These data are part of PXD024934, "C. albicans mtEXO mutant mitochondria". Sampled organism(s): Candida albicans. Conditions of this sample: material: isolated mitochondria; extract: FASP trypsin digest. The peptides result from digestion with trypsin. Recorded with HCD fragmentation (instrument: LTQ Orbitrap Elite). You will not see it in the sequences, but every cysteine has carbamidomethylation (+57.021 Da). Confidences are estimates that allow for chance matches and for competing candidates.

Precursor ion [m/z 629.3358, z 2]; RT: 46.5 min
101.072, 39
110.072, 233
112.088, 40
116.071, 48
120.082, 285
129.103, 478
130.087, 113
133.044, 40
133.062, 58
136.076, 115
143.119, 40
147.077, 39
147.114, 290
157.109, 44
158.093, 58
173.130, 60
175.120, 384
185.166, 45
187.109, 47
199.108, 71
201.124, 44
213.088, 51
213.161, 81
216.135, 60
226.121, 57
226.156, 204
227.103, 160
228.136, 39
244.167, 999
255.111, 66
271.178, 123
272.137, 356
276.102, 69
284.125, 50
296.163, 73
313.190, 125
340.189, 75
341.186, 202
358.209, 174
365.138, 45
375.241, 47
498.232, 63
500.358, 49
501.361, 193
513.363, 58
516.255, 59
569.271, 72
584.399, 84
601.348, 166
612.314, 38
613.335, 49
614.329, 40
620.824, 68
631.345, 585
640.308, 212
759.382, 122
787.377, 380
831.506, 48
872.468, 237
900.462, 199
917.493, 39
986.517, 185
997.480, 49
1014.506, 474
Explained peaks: 112.088 R-NH3 immonium, 120.082 F immonium, 129.103 y(1)-H2O, 130.087 y(1)-NH3, 147.114 y(1), 199.108 int(PE-CO), 213.088 int(DP), 226.156 y(2)-H2O, 227.103 int(PE), 228.136 int(IN), 244.167 y(2), 255.111 b(2)-NH3, 272.137 b(2), 341.186 y(3)-NH3, 358.209 y(3), 498.232 b(4), 569.271 b(5), 612.314 a(6), 620.824 parent-NH3++, 640.308 b(6), 759.382 a(7), 787.377 b(7), 872.468 a(8), 900.462 b(8), 986.517 a(9), 997.480 b(9)-NH3, 1014.506 b(9)
Peptide candidates: {"RDPEAAFINPK": "confident"}
Modified residues: none; Mass error: +4.5 ppm; Matched intensity: 62%; Bonds covered: 8 of 10; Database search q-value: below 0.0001; Neutral mass: 1256.657 Da; Order not fixed by the main ion series: R1-D2, P3-E4